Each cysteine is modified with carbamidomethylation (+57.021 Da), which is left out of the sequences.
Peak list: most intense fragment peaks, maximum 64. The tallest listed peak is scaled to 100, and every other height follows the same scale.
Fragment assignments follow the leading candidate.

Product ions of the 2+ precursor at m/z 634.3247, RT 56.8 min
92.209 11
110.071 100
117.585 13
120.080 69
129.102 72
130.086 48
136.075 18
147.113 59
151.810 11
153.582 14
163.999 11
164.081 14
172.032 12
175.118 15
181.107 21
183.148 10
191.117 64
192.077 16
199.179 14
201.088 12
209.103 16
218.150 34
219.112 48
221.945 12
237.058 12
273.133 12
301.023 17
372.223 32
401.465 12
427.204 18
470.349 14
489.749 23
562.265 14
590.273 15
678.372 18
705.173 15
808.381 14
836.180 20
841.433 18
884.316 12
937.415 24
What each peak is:
110.071 imm. H
120.080 imm. F
129.102 y1-H2O
130.086 y1-NH3
136.075 imm. Y
147.113 y1
181.107 internal-AH-CO
191.117 a2
201.088 internal-AE
209.103 internal-AH
218.150 y2
219.112 b2
427.204 b4
489.749 y8^2
590.273 b5
678.372 y6
808.381 b7
841.433 y7
937.415 b8
Likeliest peptide: AFAHYFAELAK 99%
Molecular formula: C62H86N14O15; Precursor mass error: -3.8 ppm; Intensity explained: 69%; Bonds covered: 8 of 10; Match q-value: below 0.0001; Protein: Putative Peptidase M20 (NITMOv2_4593, A0A0K2GJ51); Neutral mass: 1266.635 Da; Order not shown by the fragments: A1-F2, F6-A7

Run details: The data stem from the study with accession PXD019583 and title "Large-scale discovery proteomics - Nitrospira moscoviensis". Sample from Nitrospira moscoviensis. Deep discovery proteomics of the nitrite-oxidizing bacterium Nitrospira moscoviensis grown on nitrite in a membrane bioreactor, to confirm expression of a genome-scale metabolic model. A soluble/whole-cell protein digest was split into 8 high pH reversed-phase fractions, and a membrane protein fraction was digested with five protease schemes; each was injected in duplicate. Recorded for this sample: run type: fraction series; strain: M-1; genome: NZ_CP011801.1; material: cells; medium: NOB mineral salts medium with nitrite; setting: membrane bioreactor, steady state; extract: soluble protein fraction, high pH reversed-phase fractionated; fraction: high pH fraction 8. The proteins had been digested by trypsin. Data were collected on Q Exactive.